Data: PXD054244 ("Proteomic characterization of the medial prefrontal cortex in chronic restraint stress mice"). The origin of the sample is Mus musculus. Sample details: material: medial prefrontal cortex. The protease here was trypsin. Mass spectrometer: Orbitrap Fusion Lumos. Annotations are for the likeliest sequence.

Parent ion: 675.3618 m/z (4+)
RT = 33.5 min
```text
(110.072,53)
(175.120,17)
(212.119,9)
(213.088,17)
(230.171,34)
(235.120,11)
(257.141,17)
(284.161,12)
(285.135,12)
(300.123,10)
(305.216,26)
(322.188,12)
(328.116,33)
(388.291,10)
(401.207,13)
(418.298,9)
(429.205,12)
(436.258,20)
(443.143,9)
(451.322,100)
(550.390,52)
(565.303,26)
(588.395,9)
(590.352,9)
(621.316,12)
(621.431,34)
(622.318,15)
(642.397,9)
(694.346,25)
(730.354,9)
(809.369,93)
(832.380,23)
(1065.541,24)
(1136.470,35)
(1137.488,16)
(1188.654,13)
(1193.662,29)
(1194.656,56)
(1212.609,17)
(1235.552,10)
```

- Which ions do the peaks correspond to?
  451.322 y1 +K[+304.2071] | 550.390 y2 +V | 621.431 y3 +A | 436.258 b1 +[+304.2071]-M | 565.303 b2 +E | 694.346 b3 +E | 809.369 b4 +D | 1136.470 b7 +PDD | 1235.552 b8 +V | 832.380 b12(2+) | 213.088 DP internal | 235.120 PH internal | 328.116 DPD internal | 429.205 PHGH internal | 443.143 DPDD internal | 110.072 imm H | 305.216 intact tag

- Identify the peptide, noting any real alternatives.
  [+304.2071]-MEEDPDDVPHGHITSLAVK[+304.2071]
Estimated confidence: confident, 99%

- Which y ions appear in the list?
  y1, y2 and y3.

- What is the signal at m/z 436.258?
  That's b1 at m/z 436.258, in other words the first residue (M), charge 1+.

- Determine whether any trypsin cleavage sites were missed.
  It has none.

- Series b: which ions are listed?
  b1, b2, b3, b4, b7, b8 and b12.